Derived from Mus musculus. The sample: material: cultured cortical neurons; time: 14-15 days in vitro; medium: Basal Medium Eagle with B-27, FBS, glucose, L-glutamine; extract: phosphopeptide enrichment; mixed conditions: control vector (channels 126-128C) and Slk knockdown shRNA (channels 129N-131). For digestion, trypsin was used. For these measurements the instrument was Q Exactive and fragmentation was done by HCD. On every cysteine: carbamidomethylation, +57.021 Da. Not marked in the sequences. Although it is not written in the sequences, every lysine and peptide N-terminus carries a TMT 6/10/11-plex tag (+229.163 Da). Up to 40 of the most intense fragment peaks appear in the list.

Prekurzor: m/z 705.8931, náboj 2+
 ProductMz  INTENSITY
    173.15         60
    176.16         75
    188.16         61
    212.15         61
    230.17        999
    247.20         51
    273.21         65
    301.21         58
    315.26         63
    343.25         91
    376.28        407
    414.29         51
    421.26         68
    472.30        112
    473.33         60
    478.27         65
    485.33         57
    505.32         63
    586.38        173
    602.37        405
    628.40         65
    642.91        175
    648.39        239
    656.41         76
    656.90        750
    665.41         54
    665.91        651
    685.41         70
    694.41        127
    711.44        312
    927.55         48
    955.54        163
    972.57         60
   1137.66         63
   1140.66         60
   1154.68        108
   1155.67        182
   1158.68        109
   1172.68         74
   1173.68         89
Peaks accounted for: 376.28 = y1 +K, 505.32 = y2 +E, 602.37 = y3 +P, 343.25 = b1 +L, 472.30 = b2 +E, 628.40 = b3 +R, 685.41 = y4-H3PO4, 421.26 = y5-H3PO4++, 711.44 = b4-H3PO4, 315.26 = a1, 656.90 = precursor-H3PO4++, 230.17 = whole tag
Interpretation: LERT[Phospho]PEK
Confidence in the match: 99%
Could also be: -
Modified residues: phosphorylation on T4; Chemical formula: C53[13C]8H106N13[15N]2O20P; Monoisotopic mass: 1409.7685 Da; Mass error: +2.2 ppm; Bonds covered: 6 of 6; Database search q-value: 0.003; From protein: E3 ubiquitin-protein ligase RBBP6 (Rbbp6, P97868); Residues: 1191-1197